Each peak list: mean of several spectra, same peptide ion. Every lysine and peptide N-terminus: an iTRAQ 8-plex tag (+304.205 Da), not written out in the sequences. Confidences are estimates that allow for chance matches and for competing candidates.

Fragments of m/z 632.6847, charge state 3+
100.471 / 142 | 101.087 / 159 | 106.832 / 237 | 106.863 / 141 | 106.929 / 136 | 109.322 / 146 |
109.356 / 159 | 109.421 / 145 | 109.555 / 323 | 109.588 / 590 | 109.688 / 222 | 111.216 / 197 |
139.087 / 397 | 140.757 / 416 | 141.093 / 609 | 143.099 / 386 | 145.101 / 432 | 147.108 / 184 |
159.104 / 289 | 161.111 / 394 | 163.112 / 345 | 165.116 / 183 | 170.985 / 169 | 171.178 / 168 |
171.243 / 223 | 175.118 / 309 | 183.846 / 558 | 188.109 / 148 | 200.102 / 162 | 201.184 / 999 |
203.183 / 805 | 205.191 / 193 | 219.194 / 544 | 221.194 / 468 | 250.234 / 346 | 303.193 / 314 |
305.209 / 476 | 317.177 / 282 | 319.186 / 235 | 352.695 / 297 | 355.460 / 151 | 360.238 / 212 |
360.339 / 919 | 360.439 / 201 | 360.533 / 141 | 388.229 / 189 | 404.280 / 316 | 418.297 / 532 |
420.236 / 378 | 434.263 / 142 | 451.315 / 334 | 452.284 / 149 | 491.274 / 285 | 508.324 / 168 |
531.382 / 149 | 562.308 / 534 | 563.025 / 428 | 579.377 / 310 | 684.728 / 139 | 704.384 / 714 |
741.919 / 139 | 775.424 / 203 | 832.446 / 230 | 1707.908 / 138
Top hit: DAAAAAGASAQQAGK [99%]
Chemical formula: C65[13C]14H134N24[15N]2O27
Monoisotopic mass: 1895.0322 Da
Cleavages seen: 9 of 14
Source protein: Stress-induced protein KIN2 (KIN2, P31169)
Ion assignments:
m/z 305.209: tag ion
m/z 420.236: b1
m/z 451.315: y1
m/z 491.274: b2
m/z 508.324: y2
m/z 562.308: b3
m/z 579.377: y3
m/z 704.384: b5
m/z 775.424: b6
m/z 832.446: b7

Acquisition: Taxonomy: Arabidopsis thaliana. Fragmentation mode: HCD.